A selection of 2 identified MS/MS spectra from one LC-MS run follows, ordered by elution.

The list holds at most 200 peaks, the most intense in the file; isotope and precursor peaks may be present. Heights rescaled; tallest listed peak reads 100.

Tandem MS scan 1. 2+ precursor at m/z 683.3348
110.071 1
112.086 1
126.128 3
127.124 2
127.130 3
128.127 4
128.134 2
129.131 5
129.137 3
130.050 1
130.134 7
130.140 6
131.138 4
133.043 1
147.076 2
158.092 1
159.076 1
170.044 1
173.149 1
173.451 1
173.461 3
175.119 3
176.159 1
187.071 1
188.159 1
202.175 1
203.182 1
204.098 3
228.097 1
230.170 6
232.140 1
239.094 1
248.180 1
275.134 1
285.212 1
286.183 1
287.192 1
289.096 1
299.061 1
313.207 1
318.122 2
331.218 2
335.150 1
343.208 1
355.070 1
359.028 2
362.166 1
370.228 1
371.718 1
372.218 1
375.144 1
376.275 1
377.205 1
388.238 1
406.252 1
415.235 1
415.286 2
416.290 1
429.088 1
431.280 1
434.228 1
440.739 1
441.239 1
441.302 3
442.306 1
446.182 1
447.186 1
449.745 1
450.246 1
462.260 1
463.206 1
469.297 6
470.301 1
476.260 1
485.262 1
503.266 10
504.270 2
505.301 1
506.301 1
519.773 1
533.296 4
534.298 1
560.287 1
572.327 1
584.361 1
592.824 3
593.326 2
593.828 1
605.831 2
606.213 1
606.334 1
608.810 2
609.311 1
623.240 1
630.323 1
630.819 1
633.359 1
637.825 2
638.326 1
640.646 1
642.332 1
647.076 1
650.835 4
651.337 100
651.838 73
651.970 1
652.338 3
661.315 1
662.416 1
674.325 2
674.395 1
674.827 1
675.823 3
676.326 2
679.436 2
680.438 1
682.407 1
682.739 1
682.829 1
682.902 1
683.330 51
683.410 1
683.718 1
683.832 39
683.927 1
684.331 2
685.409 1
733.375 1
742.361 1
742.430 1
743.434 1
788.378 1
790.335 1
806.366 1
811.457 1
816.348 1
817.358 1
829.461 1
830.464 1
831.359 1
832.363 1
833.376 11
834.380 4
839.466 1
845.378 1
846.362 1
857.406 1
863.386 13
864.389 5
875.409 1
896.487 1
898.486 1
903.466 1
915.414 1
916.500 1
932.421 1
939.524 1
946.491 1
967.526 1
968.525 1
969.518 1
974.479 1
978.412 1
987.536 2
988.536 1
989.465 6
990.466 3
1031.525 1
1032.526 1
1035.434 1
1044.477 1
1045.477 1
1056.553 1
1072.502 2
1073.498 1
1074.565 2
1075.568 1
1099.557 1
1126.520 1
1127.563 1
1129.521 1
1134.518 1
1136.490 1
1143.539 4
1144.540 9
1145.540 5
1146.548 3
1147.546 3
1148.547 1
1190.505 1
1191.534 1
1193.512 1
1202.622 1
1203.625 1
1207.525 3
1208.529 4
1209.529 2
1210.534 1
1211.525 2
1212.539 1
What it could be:
1) (tmt)-M(ox)GVPIC(cam)GAC(cam)R (confidence 90%)
Bond coverage: 7 of 9
Fragment assignments: [(651.337, "precursor-CH4SO(2+)"), (651.838, "precursor-CH4SO(2+) M+1"), (833.376, "y7"), (130.134, "reporter"), (130.140, "reporter"), (230.170, "cleaved tag"), (989.465, "y9"), (469.297, "b3-CH4SO"), (129.131, "reporter"), (834.380, "y7 M+1"), (128.127, "reporter"), (131.138, "reporter"), (533.296, "b3"), (127.130, "reporter"), (126.128, "reporter"), (652.338, "precursor-CH4SO(2+) M+2"), (175.119, "y1"), (990.466, "y9 M+1"), (129.137, "reporter"), (128.134, "reporter"), (318.122, "y2-NH3"), (127.124, "reporter"), (679.436, "b5-CH4SO"), (674.325, "precursor-H2O(2+)"), (967.526, "b8-CH4SO"), (370.228, "b2-CH4SO"), (623.240, "y5"), (133.043, "Imm-C(cam)"), (377.205, "b1"), (505.301, "a3"), (816.348, "y7-NH3"), (434.228, "b2"), (463.206, "y4"), (470.301, "b3-CH4SO M+1"), (606.213, "y5-NH3"), (839.466, "b6-CH4SO"), (674.827, "precursor-H2O(2+) M+1"), (896.487, "b7-CH4SO"), (534.298, "b3 M+1"), (968.525, "b8-CH4SO M+1"), (903.466, "b6"), (506.301, "a3 M+1"), (112.086, "Imm-R-NH3"), (158.092, "y1-NH3"), (1031.525, "b8"), (817.358, "y7-NH3 M+1"), (446.182, "y4-NH3"), (680.438, "b5-CH4SO M+1"), (335.150, "y2"), (915.414, "y8-NH3"), (1032.526, "b8 M+1")]

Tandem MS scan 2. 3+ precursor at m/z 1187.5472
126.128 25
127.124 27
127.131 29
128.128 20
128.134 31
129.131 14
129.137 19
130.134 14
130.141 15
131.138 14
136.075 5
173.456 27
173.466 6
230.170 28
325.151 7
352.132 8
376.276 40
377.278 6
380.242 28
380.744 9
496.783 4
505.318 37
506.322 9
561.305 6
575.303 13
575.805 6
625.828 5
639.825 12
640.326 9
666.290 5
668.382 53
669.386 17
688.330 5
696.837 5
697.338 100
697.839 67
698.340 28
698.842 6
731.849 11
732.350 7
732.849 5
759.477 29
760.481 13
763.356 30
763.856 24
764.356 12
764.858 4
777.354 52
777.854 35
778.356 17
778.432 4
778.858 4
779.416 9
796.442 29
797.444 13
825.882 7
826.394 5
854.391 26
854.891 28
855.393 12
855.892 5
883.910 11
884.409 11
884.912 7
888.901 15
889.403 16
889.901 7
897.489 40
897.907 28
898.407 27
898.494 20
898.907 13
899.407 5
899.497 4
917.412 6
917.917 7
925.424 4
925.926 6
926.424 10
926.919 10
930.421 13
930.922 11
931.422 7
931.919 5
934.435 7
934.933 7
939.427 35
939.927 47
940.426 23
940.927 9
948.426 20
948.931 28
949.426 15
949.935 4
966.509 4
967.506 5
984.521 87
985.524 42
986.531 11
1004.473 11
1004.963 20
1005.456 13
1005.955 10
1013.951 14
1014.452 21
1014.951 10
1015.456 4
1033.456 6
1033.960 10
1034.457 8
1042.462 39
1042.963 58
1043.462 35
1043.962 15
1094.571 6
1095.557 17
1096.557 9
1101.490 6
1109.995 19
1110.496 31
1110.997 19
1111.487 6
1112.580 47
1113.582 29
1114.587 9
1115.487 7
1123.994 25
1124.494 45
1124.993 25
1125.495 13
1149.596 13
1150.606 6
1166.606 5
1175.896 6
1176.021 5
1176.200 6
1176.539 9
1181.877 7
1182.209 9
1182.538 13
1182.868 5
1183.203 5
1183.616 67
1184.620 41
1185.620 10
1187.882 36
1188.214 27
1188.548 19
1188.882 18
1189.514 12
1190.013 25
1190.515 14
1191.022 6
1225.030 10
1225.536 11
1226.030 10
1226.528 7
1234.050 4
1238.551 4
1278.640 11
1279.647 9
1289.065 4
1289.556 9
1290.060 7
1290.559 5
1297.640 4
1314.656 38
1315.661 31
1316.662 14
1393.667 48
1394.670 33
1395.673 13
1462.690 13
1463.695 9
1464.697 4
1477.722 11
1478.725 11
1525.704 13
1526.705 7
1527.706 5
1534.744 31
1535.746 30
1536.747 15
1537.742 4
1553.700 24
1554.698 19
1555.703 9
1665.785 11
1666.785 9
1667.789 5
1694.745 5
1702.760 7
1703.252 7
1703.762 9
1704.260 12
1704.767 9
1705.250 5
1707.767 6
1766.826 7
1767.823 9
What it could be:
1) (tmt)-GK(tmt)DTC(cam)EEDC(cam)PGSTMGYMAQSTQYEK(tmt) (confidence 99%)
Bond coverage: 20 of 24
Source protein: A-kinase anchor protein 4 (AKAP4, Q5JQC9)
Fragment assignments: [(697.338, "b8(2+)"), (984.521, "y6"), (697.839, "b8(2+) M+1"), (1183.616, "y8"), (1042.963, "b15(2+) M+1"), (668.382, "y3"), (777.354, "b9(2+)"), (1393.667, "b8"), (1112.580, "y7"), (939.927, "b13-H2O(2+) M+1"), (1124.494, "b16(2+) M+1"), (985.524, "y6 M+1"), (1184.620, "y8 M+1"), (897.489, "y5"), (376.276, "y1"), (1042.462, "b15(2+)"), (1314.656, "y9"), (505.318, "y2"), (1043.462, "b15(2+) M+2"), (777.854, "b9(2+) M+1"), (939.427, "b13-H2O(2+)"), (1394.670, "b8 M+1"), (128.134, "reporter"), (1315.661, "y9 M+1"), (1534.744, "y11"), (1535.746, "y11 M+1"), (796.442, "y4"), (759.477, "b3"), (1113.582, "y7 M+1"), (127.131, "reporter"), (897.907, "b12(2+)"), (230.170, "cleaved tag"), (380.242, "b3(2+)"), (854.891, "b11(2+) M+1"), (698.340, "b8(2+) M+2"), (948.931, "b13(2+) M+1"), (898.407, "b12(2+) M+1"), (127.124, "reporter"), (854.391, "b11(2+)"), (1123.994, "b16(2+)"), (1124.993, "b16(2+) M+2"), (126.128, "reporter"), (1190.013, "b17(2+) M+1"), (1553.700, "b9"), (940.426, "b13-H2O(2+) M+2"), (1014.452, "b14(2+) M+1"), (898.494, "y5 M+1"), (948.426, "b13(2+)"), (128.128, "reporter"), (129.137, "reporter"), (1554.698, "b9 M+1"), (778.356, "b9(2+) M+2"), (669.386, "y3 M+1"), (1095.557, "y7-NH3"), (889.403, "b12-H2O(2+) M+1"), (1536.747, "y11 M+2"), (888.901, "b12-H2O(2+)"), (949.426, "b13(2+) M+2"), (130.141, "reporter"), (1043.962, "b15(2+) M+3"), (1013.951, "b14(2+)"), (131.138, "reporter"), (130.134, "reporter"), (1316.662, "y9 M+2"), (1190.515, "b17(2+) M+2"), (129.131, "reporter"), (797.444, "y4 M+1"), (898.907, "b12(2+) M+2"), (575.303, "b6(2+)"), (1125.495, "b16(2+) M+3"), (1525.704, "a9"), (1182.538, "precursor-NH3(3+) M+2"), (760.481, "b3 M+1"), (1149.596, "b6"), (1395.673, "b8 M+2"), (1189.514, "b17(2+)"), (639.825, "b7(2+)"), (855.393, "b11(2+) M+2"), (1665.785, "y12"), (1278.640, "b7"), (1225.536, "b18(2+) M+1"), (1478.725, "y10 M+1"), (1004.473, "y16(2+)"), (1477.722, "y10"), (986.531, "y6 M+2"), (1014.951, "b14(2+) M+2"), (1033.960, "b15-H2O(2+) M+1"), (1225.030, "b18(2+)"), (1226.030, "b18(2+) M+2"), (1185.620, "y8 M+2"), (1666.785, "y12 M+1"), (380.744, "b3(2+) M+1"), (640.326, "b7(2+) M+1"), (1767.823, "y13 M+1"), (940.927, "b13-H2O(2+) M+3"), (1096.557, "y7-NH3 M+1"), (1555.703, "b9 M+2"), (506.322, "y2 M+1"), (779.416, "y4-NH3"), (1182.209, "precursor-NH3(3+) M+1"), (1114.587, "y7 M+2"), (1279.647, "b7 M+1"), (1034.457, "b15-H2O(2+) M+2"), (352.132, "internal-MGY"), (889.901, "b12-H2O(2+) M+2"), (1181.877, "precursor-NH3(3+)"), (1115.487, "b16-NH3(2+)"), (1766.826, "y13"), (825.882, "b10(2+)"), (1226.528, "b18(2+) M+3"), (1526.705, "a9 M+1"), (1150.606, "b6 M+1"), (1033.456, "b15-H2O(2+)"), (698.842, "b8(2+) M+3"), (1707.767, "b11"), (1094.571, "y7-H2O"), (1191.022, "b17(2+) M+3"), (377.278, "y1 M+1"), (575.805, "b6(2+) M+1"), (1527.706, "a9 M+2"), (1667.789, "y12 M+2"), (688.330, "b8-H2O(2+)"), (1182.868, "precursor-NH3(3+) M+3"), (899.407, "b12(2+) M+3"), (967.506, "y6-H2O M+1"), (136.075, "Imm-Y"), (855.892, "b11(2+) M+3"), (1015.456, "b14(2+) M+3"), (1537.742, "y11 M+3"), (949.935, "b13(2+) M+3"), (1289.065, "b19(2+)"), (899.497, "y5 M+2"), (1297.640, "y9-NH3"), (778.432, "y4-H2O"), (966.509, "y6-H2O"), (778.858, "b9(2+) M+3")]

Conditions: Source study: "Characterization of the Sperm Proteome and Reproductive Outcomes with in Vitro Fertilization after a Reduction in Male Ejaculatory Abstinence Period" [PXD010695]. The sample comes from Homo sapiens. Sperm proteins digested with trypsin; label-free LC-MS/MS proteomics and analysis of lysine modifications (trimethyl, butyryl, propionyl, malonyl). Sample conditions: material: sperm from semen; clinical group: normal. Proteolysis was carried out with trypsin. MS2 spectra: HCD, acquired on Orbitrap Fusion.